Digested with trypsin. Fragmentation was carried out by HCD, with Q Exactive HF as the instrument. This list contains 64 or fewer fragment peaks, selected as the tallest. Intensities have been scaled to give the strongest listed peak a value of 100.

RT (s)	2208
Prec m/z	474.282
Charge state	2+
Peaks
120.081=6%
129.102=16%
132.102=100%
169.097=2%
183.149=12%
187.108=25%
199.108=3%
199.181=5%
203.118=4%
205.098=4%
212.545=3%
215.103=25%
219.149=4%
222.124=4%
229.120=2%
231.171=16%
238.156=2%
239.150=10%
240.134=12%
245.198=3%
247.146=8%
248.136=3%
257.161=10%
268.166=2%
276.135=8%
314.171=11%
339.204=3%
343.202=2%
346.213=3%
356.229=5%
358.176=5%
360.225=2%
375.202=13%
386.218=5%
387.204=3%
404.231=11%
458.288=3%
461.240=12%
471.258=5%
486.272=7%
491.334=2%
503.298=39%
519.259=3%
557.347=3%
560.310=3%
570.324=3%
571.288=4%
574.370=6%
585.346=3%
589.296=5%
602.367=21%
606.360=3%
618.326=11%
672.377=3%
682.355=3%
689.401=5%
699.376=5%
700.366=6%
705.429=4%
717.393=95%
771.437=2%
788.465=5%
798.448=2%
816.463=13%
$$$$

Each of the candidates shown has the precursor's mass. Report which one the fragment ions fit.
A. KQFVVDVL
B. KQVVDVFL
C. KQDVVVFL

Chosen: A (KQFVVDVL). b and y ions matched to peaks: 8 for A, 5 for B and 5 for C.

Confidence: 99%
Fragment ions: 120.081 imm(F), 132.102 y1, 187.108 VD-CO internal, 215.103 VD internal, 219.149 FV-CO internal, 231.171 y2, 239.150 b2-H2O, 240.134 b2-NH3, 247.146 FV internal, 257.161 b2, 276.135 QF internal, 314.171 VVD internal, 346.213 FVV internal, 375.202 QFV internal, 386.218 b3-H2O, 387.204 b3-NH3, 404.231 b3, 461.240 FVVD internal, 486.272 b4-NH3, 503.298 b4, 574.370 a5, 585.346 b5-NH3, 602.367 b5, 689.401 a6, 700.366 b6-NH3, 717.393 b6, 788.465 a7, 798.448 b7-H2O, 816.463 b7